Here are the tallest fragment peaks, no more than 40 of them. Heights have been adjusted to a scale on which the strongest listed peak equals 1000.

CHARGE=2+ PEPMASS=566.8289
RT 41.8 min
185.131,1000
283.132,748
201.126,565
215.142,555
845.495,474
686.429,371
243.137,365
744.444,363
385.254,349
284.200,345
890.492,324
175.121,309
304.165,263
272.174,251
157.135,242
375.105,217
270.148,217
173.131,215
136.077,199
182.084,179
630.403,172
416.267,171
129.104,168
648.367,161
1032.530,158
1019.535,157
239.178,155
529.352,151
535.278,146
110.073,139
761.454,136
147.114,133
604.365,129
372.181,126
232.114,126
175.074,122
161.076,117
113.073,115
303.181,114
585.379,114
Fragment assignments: y1 +R 175.121, y2 +Q 303.181, y3 +I 416.267, y4 +L 529.352, y5 +T 630.403, y6 +N 744.444, y7 +T 845.495, b2 +SS 175.074, b3-H2O 270.148
Candidates: {"SSLTNTLIQR": 0.99}
Theoretical neutral mass: 1131.6248 Da
Error: +16.3 ppm
Intensity explained: 20%
Cleavages seen: 8 of 9
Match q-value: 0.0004
Neutral mass: 1131.643 Da
Another precursor seems to contribute: IEELLDTTAK/2 at m/z 566.82, with y1 147.114, b2 243.137, b3 372.181, y5 535.278, y6 648.367, y7 761.454, y8 890.492, y9 1019.535

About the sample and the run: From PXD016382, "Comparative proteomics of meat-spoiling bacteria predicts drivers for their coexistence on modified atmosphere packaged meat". Recorded for this sample: material: bacterial cells; medium: meat simulation medium; time: exponential growth phase. Peptides were produced with trypsin as the protease. Data were collected with HCD fragmentation on Q Exactive HF-X.